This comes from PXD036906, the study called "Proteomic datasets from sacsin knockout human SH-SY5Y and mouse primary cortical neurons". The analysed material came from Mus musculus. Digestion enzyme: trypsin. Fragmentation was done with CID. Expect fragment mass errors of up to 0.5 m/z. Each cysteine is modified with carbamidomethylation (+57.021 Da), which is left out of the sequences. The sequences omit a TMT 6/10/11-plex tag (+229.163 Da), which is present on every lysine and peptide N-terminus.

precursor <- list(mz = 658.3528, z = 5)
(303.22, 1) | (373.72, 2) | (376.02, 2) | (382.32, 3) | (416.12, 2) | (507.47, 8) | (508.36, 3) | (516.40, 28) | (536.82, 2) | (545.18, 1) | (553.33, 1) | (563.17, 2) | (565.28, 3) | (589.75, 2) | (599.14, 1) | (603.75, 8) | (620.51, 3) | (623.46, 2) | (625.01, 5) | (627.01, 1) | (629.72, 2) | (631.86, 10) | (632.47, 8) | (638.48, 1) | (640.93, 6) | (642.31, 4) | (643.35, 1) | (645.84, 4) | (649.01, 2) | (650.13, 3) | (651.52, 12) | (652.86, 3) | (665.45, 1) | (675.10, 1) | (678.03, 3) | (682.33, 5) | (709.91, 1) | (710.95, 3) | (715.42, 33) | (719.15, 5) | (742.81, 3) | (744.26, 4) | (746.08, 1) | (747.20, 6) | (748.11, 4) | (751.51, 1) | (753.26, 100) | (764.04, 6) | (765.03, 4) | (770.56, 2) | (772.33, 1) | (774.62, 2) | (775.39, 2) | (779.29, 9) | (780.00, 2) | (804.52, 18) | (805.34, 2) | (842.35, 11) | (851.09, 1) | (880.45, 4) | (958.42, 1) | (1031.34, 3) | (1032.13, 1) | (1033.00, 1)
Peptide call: HLDRVDSILLTHIGDDNLPGINSM[Oxidation]LQR (95%)
Modifications: oxidation on M24
Molecular formula: C138[13C]4H236N41[15N]O45S
Monoisotopic mass: 3286.7295 Da
Precursor error: -0.6 ppm
Cleavages seen: 6 of 26
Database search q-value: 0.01
Source protein: Microtubule-associated protein 1B (Map1b, P14873)
Taxon: Mus musculus
Order not shown by the fragments: H1-N17, P19-G20, N22-S23, L25-R27
Labelled peaks:
416.12: y3
516.40: y9^2
563.17: y4
715.42: b17^3
753.26: b18^3
804.52: b20^3
842.35: b21^3